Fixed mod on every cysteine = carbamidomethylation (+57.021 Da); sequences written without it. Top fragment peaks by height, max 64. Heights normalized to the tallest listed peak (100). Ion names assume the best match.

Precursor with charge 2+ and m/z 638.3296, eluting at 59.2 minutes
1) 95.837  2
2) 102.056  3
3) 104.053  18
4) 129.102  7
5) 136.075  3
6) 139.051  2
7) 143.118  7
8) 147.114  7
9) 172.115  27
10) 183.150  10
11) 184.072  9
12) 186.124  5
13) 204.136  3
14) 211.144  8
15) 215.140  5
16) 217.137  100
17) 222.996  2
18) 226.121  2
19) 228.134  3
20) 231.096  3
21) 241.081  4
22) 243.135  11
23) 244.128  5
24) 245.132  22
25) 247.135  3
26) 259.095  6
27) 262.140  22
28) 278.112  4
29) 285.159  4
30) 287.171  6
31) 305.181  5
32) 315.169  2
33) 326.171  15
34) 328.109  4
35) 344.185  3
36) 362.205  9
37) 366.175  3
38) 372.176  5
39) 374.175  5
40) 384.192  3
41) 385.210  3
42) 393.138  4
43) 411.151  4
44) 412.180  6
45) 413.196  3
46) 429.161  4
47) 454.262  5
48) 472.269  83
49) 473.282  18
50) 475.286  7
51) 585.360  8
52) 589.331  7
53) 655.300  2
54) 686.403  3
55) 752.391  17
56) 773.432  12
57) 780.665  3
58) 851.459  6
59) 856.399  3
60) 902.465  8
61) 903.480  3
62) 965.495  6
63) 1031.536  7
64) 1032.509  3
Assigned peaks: 102.06 -> immonium E, 104.05 -> immonium M, 129.10 -> y1-H2O, 147.11 -> y1, 183.15 -> int(LP-CO), 211.14 -> int(LP), 215.14 -> int(TL), 217.14 -> a2, 243.14 -> int(LE), 244.13 -> y2-H2O, 245.13 -> b2, 262.14 -> y2, 326.17 -> int(PID), 372.18 -> int(LEE), 374.18 -> b3, 454.26 -> y4-H2O, 472.27 -> y4, 585.36 -> y5, 686.40 -> y6, 773.43 -> y7, 1031.54 -> y9
Best candidate: MLEESTLPIDK
Assignment confidence: almost certain
Lower-ranked matches: none
Mods: none
Chemical formula: C55H94N12O20S
Precursor error: +1.4 ppm
Share of listed intensity explained: 61%
From protein: Aspartate-semialdehyde dehydrogenase (asd, A0A0H2ZNR4)
Residues: 21-31
Measured neutral mass: 1274.645 Da

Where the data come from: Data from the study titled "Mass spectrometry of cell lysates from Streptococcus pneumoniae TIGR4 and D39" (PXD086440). Organisms in this study: Streptococcus pneumoniae TIGR4 and Streptococcus pneumoniae D39. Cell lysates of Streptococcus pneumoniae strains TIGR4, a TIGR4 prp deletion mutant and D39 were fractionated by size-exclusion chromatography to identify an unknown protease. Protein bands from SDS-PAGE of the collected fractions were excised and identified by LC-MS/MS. Filtered lysates separated on Superdex 75 SEC; fractions 4-5 concentrated (10 kDa cutoff), run on 12% SDS-PAGE, Coomassie-stained bands excised and trypsin-digested; LC-MS/MS on Q Exactive HF. Cleaved with trypsin. The experiment used Q Exactive HF as its mass spectrometer.